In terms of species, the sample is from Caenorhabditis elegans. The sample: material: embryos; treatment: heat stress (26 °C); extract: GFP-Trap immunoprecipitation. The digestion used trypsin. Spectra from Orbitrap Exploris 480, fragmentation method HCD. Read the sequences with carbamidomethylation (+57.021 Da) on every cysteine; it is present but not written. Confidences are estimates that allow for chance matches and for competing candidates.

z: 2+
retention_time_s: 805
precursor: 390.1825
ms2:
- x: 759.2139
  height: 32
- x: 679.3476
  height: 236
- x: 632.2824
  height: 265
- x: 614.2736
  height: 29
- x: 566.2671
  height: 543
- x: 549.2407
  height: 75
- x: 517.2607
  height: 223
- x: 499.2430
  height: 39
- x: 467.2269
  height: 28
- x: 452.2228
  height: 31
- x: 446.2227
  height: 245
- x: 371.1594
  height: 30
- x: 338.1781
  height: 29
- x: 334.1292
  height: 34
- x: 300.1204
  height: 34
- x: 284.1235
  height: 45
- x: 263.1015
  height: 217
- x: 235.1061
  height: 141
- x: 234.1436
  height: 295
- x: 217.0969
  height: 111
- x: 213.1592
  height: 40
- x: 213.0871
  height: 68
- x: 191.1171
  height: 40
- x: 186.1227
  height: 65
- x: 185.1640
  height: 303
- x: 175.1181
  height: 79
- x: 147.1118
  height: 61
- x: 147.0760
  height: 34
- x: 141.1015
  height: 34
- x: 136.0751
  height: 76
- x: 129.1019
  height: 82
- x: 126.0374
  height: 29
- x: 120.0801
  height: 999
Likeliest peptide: FDAPDSK
P(correct): 0.99
PTMs: none
Elemental formula: C34H50N8O13
Theoretical neutral mass: 778.3497 Da
Matched intensity: 60%
Taxon: Caenorhabditis elegans
Precursor neutral mass: 778.350 Da
Residues the ladder does not order: P4-D5
Fragment annotation:
120.0801: imm F
129.1019: y(1)-H2O
147.1118: y(1)
213.0871: PD internal
234.1436: y(2)
235.1061: a(2)
263.1015: b(2)
284.1235: DAP internal
300.1204: PDS internal
446.2227: y(4)
499.2430: y(5)-H2O
517.2607: y(5)
614.2736: y(6)-H2O
632.2824: y(6)